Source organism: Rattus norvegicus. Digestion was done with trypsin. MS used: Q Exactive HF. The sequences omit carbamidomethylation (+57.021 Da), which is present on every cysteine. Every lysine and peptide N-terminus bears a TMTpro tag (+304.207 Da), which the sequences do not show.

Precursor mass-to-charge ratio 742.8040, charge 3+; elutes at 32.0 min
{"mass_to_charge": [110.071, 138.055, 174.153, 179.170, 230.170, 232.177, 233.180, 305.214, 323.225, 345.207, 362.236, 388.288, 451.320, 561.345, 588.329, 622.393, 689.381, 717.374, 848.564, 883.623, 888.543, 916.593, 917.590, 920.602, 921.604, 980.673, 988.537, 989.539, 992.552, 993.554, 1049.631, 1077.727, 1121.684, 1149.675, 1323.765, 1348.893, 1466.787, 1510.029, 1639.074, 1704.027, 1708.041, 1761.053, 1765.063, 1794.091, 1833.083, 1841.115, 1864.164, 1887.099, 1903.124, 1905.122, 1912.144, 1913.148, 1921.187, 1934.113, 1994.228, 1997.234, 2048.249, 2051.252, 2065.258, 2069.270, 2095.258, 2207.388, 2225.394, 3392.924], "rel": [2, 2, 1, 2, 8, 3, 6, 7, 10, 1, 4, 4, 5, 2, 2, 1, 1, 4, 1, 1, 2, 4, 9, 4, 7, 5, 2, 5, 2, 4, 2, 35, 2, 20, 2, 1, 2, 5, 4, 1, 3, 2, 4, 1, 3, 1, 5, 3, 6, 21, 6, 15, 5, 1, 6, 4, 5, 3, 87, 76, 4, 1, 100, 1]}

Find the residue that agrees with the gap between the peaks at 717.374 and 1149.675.
A residue mass of 432.302, that of lysine (K) with a TMTpro tag, matches the observed gap of 432.301.

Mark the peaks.
y1: 451.320
y2: 883.623
y3: 980.673
y4: 1077.727
y5: 1510.029
y6: 1639.074
y8 3+: 622.393
b1: 362.236
b3: 588.329
b4: 717.374
b5: 1149.675
b8 2+: 888.543
a4: 689.381
a5: 1121.684
whole tag: 305.214

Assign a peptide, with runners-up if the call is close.
GPEEKPPKK (0.99)